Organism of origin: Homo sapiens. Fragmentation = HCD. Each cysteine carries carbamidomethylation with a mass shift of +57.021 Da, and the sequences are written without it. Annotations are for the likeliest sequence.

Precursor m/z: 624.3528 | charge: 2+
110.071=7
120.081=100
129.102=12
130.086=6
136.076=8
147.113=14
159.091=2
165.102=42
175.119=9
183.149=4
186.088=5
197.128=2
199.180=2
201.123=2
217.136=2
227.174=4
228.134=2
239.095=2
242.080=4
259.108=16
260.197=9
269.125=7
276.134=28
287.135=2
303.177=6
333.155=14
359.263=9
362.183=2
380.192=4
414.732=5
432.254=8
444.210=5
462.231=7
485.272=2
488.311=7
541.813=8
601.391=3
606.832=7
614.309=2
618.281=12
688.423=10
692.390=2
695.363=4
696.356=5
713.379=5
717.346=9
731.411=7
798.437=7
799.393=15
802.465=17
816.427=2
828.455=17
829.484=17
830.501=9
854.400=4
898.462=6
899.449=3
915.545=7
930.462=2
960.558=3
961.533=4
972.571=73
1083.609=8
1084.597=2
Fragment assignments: 120.081 (immonium F) | 129.102 (y1-H2O) | 130.086 (y1-NH3) | 147.113 (y1) | 186.088 (int QG) | 201.123 (int SL) | 228.134 (int LN) | 259.108 (b2-NH3) | 260.197 (y2) | 276.134 (b2) | 333.155 (b3) | 359.263 (y3) | 444.210 (int NSLE) | 488.311 (y4) | 541.813 (y10-H2O 2+) | 601.391 (y5) | 688.423 (y6) | 802.465 (y7) | 915.545 (y8) | 972.571 (y9) | 1083.609 (y10-NH3)
Proposed sequence: FQGLNSLEVLK
Estimated confidence: high, 99%
Could also be: none
Modified residues: none
Chemical formula: C57H94N14O17
Calculated monoisotopic mass: 1246.6921 Da
Error: -0.9 ppm
Source protein: Leucine-rich repeats and immunoglobulin-like domains protein 1 (LRIG1, Q96JA1)
Organism: Homo sapiens
Observed mass: 1246.691 Da
Residues whose order the peaks leave open: F1-Q2